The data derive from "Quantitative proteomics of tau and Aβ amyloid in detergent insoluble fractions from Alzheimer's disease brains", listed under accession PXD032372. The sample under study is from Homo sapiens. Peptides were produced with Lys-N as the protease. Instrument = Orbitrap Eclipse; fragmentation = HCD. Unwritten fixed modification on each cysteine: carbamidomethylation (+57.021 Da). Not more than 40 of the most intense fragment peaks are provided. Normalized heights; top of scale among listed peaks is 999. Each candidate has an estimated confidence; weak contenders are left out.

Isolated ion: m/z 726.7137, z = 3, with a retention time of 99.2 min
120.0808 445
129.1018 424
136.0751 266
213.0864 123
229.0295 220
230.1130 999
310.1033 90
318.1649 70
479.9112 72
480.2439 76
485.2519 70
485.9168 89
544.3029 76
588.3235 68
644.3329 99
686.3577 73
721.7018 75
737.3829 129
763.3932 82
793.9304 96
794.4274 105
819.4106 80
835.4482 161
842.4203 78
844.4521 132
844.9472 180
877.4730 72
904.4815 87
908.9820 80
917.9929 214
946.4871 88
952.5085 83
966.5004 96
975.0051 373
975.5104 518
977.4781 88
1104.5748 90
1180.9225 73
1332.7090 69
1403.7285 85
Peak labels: 120.0808: Imm-F | 213.0864: y2-NH3 | 230.1130: y2 | 737.3829: b13++ | 793.9304: b14++ | 794.4274: b14++ M+1 | 835.4482: b15-H2O++ | 844.4521: b15++ | 844.9472: b15++ M+1 | 908.9820: b16-H2O++ | 917.9929: b16++ | 966.5004: b17-NH3++ | 975.0051: b17++ | 975.5104: b17++ M+1
What it could be:
* KSDSKALDLLDRMLTFNPN | 90%
PTMs: none; Molecular formula: C94H156N26O31S; Precursor mass error: +1.9 ppm; Explained intensity: 57%; Protein: Mitogen-activated protein kinase 3 (MAPK3, P27361); Position in protein: 298-316; Protein's organism: Homo sapiens; Observed mass: 2177.119 Da